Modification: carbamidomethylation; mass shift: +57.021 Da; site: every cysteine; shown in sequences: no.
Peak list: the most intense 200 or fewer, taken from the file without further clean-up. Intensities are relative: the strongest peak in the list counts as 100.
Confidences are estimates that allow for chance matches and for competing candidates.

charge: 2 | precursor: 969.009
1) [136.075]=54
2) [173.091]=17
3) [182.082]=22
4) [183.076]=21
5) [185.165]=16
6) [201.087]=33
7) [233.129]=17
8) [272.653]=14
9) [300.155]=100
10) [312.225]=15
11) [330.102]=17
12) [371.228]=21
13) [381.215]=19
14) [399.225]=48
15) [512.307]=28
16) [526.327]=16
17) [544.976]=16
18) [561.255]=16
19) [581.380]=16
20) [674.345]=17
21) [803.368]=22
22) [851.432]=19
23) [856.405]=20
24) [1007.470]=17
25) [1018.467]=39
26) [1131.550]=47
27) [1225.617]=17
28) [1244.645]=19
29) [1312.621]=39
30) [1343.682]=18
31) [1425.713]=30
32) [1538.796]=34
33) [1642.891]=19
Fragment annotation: {"182.082": "y1 +Y", "1312.621": "y11", "1425.713": "y12 +L", "1538.796": "y13 +L", "201.087": "b2 +EA", "300.155": "b3 +V", "399.225": "b4 +V", "512.307": "b5 +L", "183.076": "b2-18", "381.215": "b4-18", "173.091": "a2", "371.228": "a4", "136.075": "imm. Y"}
Interpretation: EAVVLLSQIESTDKELY
Match probability: 0.90
Theoretical neutral mass: 1936.0041 Da
Bond coverage: 6 of 16
Source protein: Sensor of ECF-type sigma factor (SAMN05444388_102332, A0A1M5J104)
Position in protein: 92-108
Protein's organism: Flavobacterium johnsoniae
Peptide ends: one end was not made by the enzyme

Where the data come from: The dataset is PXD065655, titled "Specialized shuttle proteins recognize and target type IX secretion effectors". Species of origin: Flavobacterium johnsoniae. The sample: strain: CJ1827 (streptomycin-resistant derivative of ATCC 17061); material: cell lysate; medium: Casitone Yeast Extract (CYE); extract: anti-GFP co-immunoprecipitation after DSSO cross-linking. Proteolysis was carried out with trypsin. Instrument | Q Exactive Plus. Peaks come from MaxQuant's processed lists, in which most multiply charged fragments are given as 1+.